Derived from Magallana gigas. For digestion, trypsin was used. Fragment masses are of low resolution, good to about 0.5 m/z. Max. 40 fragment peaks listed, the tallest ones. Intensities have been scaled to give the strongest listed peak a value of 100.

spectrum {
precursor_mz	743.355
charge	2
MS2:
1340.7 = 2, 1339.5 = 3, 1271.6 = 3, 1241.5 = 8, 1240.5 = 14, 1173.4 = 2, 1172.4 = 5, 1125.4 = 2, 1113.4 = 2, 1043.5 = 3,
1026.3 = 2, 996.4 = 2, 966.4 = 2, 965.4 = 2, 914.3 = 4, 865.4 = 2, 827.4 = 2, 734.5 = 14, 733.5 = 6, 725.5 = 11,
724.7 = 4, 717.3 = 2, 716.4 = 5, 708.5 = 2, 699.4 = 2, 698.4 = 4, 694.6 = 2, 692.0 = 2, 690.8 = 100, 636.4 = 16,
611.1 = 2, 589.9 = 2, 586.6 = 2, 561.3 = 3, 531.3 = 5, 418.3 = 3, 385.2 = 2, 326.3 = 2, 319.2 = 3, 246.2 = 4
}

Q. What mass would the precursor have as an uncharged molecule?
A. Take the m/z, subtract 1.00728, multiply what remains by 2, and you get 1484.695 Da.

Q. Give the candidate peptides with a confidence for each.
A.
* TLVEESEHAEDVK	99%

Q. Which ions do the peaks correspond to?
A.
mz,ion
246.2,y2
561.3,y5
636.4,y11++
698.4,y6
699.4,y6 isotope
734.5,precursor-H2O++
827.4,y7
914.3,y8
996.4,b9
1043.5,y9
1125.4,b10
1172.4,y10
1173.4,y10 isotope
1240.5,b11
1241.5,b11 isotope
1271.6,y11
1339.5,b12
1340.7,b12 isotope

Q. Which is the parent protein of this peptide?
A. CARD domain-containing protein (A0A8W8LDB1), residues 1201 to 1213 (not unique: other genes encoding it, 2).

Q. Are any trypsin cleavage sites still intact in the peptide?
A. None present.

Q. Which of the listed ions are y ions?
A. y2, y5, y6, y7, y8, y9, y10 and y11.

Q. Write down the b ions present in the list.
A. b9, b10, b11 and b12.